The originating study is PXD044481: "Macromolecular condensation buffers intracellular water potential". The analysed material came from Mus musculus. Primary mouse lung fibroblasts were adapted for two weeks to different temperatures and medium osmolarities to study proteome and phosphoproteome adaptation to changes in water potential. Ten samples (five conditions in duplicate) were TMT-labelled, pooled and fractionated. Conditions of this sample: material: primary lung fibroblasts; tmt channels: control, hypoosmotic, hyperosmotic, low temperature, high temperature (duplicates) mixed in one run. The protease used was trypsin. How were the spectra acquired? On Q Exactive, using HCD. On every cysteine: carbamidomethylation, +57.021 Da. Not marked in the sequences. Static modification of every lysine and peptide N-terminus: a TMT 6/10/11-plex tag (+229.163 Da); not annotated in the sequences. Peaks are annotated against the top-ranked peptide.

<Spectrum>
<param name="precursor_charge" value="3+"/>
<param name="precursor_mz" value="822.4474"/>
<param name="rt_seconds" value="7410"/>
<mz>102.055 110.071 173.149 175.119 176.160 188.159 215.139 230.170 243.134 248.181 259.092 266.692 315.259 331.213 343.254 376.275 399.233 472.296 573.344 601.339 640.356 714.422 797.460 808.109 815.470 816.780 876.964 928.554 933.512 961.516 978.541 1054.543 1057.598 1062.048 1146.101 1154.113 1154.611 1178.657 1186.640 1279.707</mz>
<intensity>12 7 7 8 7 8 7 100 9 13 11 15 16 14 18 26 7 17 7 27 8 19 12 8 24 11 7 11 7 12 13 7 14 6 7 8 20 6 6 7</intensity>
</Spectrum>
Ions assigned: y1 +K 376.275, y2++ +R 266.692, y3++ +E 331.213, y6 +STE 978.541, y8 +SI 1178.657, y9 +T 1279.707, y9++ 640.356, y16++ 1062.048, b1 +L 343.254, b2 +E 472.296, b3 +E 601.339, b4 +L 714.422, b5 +T 815.470, b6 +L 928.554, b7 +E 1057.598, b8 +E 1186.640, y6-NH3 961.516, b5-H2O 797.460, a1 315.259, a3 573.344, precursor-NH3+++ 816.780, internal-LT 215.139, internal-EL 243.134, internal-EE 259.092, imm. E 102.055, whole tag 230.170
Peptide: LEELTLEETSISTEERK (99%)
Theoretical neutral mass: 2464.3314 Da
Share of listed intensity explained: 78%
Protein match: N-alpha-acetyltransferase 25, NatB auxiliary subunit (Naa25, Q8BWZ3)
Position in protein: 920-936
Taxon: Mus musculus
Measured neutral mass: 2464.320 Da
Order taken from the database: S10-I11, S12-E14